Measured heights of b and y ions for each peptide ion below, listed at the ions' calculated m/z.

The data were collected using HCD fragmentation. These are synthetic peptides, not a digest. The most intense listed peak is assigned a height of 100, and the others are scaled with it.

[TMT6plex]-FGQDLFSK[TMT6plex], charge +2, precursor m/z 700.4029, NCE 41
376.28	28	y1
377.24	29	b1
434.26	16	b2
463.31	39	y2
562.32	15	b3
610.38	31	y3
677.35	100	b4
723.46	37	y4
790.43	25	b5
838.49	11	y5
937.50	16	b6
966.55	4	y6
1023.57	18	y7
1024.53	9	b7

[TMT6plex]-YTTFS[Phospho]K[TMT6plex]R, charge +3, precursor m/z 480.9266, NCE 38
175.12	48	y1
266.69	35	y2^2+
393.23	24	b1
494.28	31	b2
595.33	100	b3
742.40	4	b4

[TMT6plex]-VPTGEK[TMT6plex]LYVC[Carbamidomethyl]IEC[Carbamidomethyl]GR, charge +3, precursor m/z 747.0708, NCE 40
175.12	34	y1
232.14	10	y2
329.24	100	b1
392.17	36	y3
426.29	3	b2
521.21	10	y4
527.34	3	b3
535.83	20	b6^2+
584.36	3	b4
592.38	19	b7^2+
634.30	9	y5
673.91	20	b8^2+
713.40	6	b5
723.44	13	b9^2+
763.90	14	y10^2+
794.33	25	y6
803.46	13	b10^2+
856.94	12	y12^2+
893.40	23	y7
907.46	13	y13^2+
924.52	4	b12^2+
955.99	86	y14^2+
1033.05	2	b14^2+
1056.46	35	y8
1169.54	21	y9
1526.80	3	y10
1712.87	2	y12

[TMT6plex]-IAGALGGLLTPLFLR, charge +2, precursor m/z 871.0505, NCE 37
175.12	54	y1
288.20	8	y2
343.25	100	b1
414.29	48	b2
435.27	8	y3
471.31	43	b3
542.35	63	b4
548.36	2	y4
645.41	31	y5
655.43	32	b5
712.46	15	b6
746.46	11	y6
769.48	41	b7
859.54	11	y7
882.56	39	b8
972.62	4	y8
995.65	24	b9
1029.65	10	y9
1086.67	36	y10
1096.69	24	b10
1199.75	21	y11
1270.79	10	y12
1306.83	3	b12
1327.81	33	y13
1398.85	63	y14
1453.90	2	b13
1566.98	5	b14

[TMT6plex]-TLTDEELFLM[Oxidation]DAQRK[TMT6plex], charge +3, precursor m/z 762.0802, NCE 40
266.69	2	y2^2+
330.72	4	y3^2+
331.22	54	b1
366.24	94	y4^2+
376.28	56	y1
423.75	13	y5^2+
444.30	30	b2
532.38	3	y2
545.35	19	b3
553.81	2	y7^2+
660.38	73	b4
731.47	32	y4
789.42	46	b5
846.50	11	y5
918.46	100	b6
977.51	2	y14^2+
1031.55	58	b7
1178.61	17	b8
1291.70	4	b9
1366.77	3	y9
1908.96	3	b14

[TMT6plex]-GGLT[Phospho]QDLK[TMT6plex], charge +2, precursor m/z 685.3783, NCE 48
287.19	41	b1
344.21	100	b2
376.28	63	y1
457.30	28	b3
489.36	56	y2
604.39	10	y3
732.45	3	y4

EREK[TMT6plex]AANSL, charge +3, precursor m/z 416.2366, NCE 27
132.10	20	y1
219.13	20	y2
386.73	10	b4^2+
422.25	21	b5^2+
457.77	40	b6^2+
514.79	100	b7^2+
558.30	72	b8^2+

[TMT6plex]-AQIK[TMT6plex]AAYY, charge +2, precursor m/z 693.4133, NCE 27
301.21	13	b1
345.14	3	y2
429.27	10	b2
450.31	18	b4^2+
485.83	25	b5^2+
521.34	88	b6^2+
542.35	8	b3
602.88	100	b7^2+
844.48	9	y5
899.61	1	b4
957.56	5	y6
1041.68	2	b6
1085.62	8	y7

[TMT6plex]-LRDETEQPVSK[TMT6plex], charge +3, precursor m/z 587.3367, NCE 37
250.18	3	b2^2+
307.69	21	b3^2+
330.22	20	y4^2+
343.25	2	b1
372.22	13	b4^2+
376.28	22	y1
422.74	7	b5^2+
463.31	100	y2
487.26	56	b6^2+
499.36	2	b2
551.29	88	b7^2+
562.38	32	y3
599.82	24	b8^2+
614.38	5	b3
649.35	9	b9^2+
659.43	95	y4
692.87	4	b10^2+
709.38	1	y10^2+
743.42	4	b4
787.49	7	y5
844.47	4	b5
973.52	26	b6
1017.58	5	y7
1101.57	25	b7
1146.62	3	y8
1297.69	3	b9

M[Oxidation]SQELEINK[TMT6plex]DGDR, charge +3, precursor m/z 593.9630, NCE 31
175.12	96	y1
235.07	17	b2
347.17	30	y3
363.13	13	b3
410.23	9	y5^2+
467.25	30	y6^2+
523.79	48	y7^2+
588.31	100	y8^2+
644.86	74	y9^2+
709.38	100	y10^2+
773.41	61	y11^2+
803.39	9	b12^2+
816.92	48	y12^2+

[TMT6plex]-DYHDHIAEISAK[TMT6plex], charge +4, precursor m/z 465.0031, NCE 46
323.16	8	b3^2+
345.20	32	b1
376.28	72	y1
380.68	23	b4^2+
447.31	45	y2
449.21	77	b5^2+
505.75	6	b6^2+
508.26	28	b2
534.34	32	y3
541.27	3	b7^2+
645.32	20	b3
647.43	1	y4
662.33	6	b9^2+
760.35	100	b4
897.41	6	b5

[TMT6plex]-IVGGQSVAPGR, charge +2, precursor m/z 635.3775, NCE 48
175.12	67	y1
232.14	5	y2
329.19	68	y3
343.25	100	b1
400.23	27	y4
442.32	37	b2
499.30	3	y5
556.37	26	b4
586.33	10	y6
684.42	38	b5
714.39	2	y7
771.46	36	b6
828.43	14	y9
870.52	7	b7
927.50	18	y10
941.56	2	b8